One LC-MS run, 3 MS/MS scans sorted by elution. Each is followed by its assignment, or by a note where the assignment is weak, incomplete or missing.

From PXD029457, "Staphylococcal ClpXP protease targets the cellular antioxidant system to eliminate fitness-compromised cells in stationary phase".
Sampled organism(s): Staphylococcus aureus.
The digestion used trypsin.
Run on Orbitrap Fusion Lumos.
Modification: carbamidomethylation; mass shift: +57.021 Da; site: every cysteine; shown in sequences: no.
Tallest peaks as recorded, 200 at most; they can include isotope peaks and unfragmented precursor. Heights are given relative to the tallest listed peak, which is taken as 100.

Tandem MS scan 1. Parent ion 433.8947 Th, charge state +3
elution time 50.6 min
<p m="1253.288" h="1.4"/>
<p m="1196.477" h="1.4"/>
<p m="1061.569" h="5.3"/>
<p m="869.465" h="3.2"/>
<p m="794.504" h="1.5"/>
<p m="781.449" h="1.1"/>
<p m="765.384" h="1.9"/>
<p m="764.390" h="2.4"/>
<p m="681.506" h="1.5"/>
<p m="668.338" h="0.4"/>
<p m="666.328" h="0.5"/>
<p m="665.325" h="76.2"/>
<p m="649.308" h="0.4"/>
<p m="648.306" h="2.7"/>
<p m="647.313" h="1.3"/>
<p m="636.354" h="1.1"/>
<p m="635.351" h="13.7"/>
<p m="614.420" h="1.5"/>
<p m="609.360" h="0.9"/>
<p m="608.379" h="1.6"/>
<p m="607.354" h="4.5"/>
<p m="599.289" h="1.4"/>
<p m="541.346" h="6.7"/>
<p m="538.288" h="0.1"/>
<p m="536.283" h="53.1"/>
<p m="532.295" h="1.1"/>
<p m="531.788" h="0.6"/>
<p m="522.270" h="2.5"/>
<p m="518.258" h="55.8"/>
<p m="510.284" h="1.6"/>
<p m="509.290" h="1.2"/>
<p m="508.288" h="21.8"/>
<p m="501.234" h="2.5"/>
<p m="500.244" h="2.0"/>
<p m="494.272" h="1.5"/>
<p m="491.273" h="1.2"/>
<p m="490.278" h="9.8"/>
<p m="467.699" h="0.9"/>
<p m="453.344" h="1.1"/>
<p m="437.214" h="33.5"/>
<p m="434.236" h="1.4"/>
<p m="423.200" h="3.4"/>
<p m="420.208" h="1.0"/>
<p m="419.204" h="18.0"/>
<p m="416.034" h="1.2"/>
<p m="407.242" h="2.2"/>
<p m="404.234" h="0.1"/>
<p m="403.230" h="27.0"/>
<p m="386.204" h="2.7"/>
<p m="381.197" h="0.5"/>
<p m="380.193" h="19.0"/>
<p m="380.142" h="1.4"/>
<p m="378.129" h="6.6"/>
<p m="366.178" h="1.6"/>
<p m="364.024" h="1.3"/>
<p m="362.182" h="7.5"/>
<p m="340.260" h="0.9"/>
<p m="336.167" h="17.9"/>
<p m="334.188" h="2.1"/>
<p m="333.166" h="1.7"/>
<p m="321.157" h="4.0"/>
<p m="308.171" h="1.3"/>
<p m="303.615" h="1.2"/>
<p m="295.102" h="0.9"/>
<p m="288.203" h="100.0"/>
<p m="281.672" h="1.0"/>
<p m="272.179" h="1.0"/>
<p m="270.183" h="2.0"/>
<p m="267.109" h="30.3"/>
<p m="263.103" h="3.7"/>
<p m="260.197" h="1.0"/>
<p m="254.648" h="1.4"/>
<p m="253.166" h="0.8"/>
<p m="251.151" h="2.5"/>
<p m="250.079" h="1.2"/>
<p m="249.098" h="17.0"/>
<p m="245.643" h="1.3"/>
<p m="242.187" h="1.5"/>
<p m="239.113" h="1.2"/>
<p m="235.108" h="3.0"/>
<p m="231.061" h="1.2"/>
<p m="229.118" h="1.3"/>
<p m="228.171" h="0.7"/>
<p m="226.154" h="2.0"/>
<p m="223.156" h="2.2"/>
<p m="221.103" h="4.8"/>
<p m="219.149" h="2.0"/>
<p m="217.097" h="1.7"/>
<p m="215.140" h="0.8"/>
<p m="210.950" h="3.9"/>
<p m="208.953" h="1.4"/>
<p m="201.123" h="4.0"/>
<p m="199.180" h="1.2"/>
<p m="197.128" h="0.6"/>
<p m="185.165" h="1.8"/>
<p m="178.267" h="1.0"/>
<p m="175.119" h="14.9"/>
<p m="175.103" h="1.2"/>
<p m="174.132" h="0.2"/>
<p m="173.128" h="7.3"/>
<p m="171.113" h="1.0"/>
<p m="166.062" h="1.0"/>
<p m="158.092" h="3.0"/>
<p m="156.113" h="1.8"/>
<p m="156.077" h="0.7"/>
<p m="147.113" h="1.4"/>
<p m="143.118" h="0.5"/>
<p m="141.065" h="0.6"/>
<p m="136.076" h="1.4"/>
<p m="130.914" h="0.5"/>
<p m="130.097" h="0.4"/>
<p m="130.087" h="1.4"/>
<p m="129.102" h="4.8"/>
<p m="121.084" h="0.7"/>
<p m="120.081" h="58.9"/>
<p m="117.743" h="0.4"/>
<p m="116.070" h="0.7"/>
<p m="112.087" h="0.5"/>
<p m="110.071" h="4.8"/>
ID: EHIGVVFDDLR
Probability: 0.99
Fragment matches: imm H (110.071) | imm R-NH3 (112.087) | imm F (120.081) | imm F+i (121.084) | int(IG-CO) (143.118) | y1-NH3 (158.092) | int(IG) (171.113) | y1 (175.119) | int(DL-CO) (201.123) | int(HI-CO) (223.156) | int(DL) (229.118) | int(DD) (231.061) | int(FD-CO) (235.108) | a2 (239.113) | b2-H2O (249.098) | int(HI) (251.151) | int(FD) (263.103) | b2 (267.109) | int(IGV) (270.183) | y2 (288.203) | int(HIG) (308.171) | y5(2+) (333.166) | b3-H2O (362.182) | int(FDD) (378.129) | b3 (380.193) | b3+i (381.197) | y3-NH3 (386.204) | y3 (403.230) | y3+i (404.234) | int(HIGV) (407.242) | b4-H2O (419.204) | b4-H2O+i (420.208) | b4 (437.214) | y4-H2O (500.244) | y4-NH3 (501.234) | a5 (508.288) | a5+i (509.290) | y4 (518.258) | b5 (536.283) | a6 (607.354) | b6 (635.351) | b6+i (636.354) | y5-H2O (647.313) | y5 (665.325) | y5+i (666.328) | y6 (764.390)

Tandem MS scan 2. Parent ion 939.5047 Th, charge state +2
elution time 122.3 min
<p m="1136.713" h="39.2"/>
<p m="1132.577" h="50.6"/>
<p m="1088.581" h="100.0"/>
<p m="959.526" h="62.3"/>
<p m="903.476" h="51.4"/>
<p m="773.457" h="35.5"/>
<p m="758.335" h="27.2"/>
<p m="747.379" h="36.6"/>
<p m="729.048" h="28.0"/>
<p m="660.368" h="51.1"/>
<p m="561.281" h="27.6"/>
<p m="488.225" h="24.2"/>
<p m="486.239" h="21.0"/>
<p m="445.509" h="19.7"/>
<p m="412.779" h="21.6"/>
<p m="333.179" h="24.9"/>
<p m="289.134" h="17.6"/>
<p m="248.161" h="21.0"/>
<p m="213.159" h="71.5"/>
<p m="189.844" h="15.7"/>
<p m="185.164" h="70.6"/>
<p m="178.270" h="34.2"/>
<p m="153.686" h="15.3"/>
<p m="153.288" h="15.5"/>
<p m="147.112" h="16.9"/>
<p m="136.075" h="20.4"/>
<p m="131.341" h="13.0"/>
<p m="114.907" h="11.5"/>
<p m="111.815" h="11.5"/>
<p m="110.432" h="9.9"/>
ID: VIVDSYLEWLNQGITK
Probability: 0.90
Fragment matches: imm Y (136.075) | y1 (147.112) | a2 (185.164) | b2 (213.159) | y2 (248.161) | y6 (660.368) | y7 (773.457) | y8 (959.526) | y9 (1088.581)

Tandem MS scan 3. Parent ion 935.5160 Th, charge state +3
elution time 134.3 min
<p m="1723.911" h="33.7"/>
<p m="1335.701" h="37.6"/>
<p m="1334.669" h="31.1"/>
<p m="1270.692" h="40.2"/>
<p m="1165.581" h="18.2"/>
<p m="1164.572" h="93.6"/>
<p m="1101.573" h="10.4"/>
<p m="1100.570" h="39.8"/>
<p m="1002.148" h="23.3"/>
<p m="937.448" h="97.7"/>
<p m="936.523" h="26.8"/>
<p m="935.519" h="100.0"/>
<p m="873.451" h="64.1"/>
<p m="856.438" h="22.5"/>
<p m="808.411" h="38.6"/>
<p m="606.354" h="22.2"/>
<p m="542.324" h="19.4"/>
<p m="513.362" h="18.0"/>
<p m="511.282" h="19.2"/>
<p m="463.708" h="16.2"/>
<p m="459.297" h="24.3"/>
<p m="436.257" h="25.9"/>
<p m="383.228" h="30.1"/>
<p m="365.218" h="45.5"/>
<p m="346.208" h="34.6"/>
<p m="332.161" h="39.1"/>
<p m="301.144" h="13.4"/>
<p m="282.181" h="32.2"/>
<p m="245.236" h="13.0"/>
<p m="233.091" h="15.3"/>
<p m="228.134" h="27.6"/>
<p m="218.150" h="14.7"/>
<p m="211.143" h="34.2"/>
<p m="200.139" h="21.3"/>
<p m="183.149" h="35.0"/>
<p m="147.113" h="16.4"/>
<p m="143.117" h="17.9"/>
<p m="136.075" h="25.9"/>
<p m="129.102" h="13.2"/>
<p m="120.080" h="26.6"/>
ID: YSVLTAVGLLPIATAGINIEAM[Oxidation]MIGAAK
Probability: 0.50
Other candidates: YSVLTAVGLLPIATAGINIEAMM[Oxidation]IGAAK, 0.40
The fragments leave the site open.
Fragment matches under the best match: y1-H2O (129.102) | imm Y (136.075) | y1 (147.113) | y2-H2O (200.139) | y2 (218.150) | int(AVG) (228.134) | b2-H2O (233.091) | int(PIA) (282.181) | b3-H2O (332.161) | y4 (346.208) | int(PIAT) (383.228) | y5 (459.297) | y8 (808.411) | y9-CH4SO (873.451) | precursor(3+) (935.519) | y9 (937.448) | y11-CH4SO (1100.570) | y11-CH4SO+i (1101.573) | y11 (1164.572) | y11+i (1165.581) | y13 (1334.669)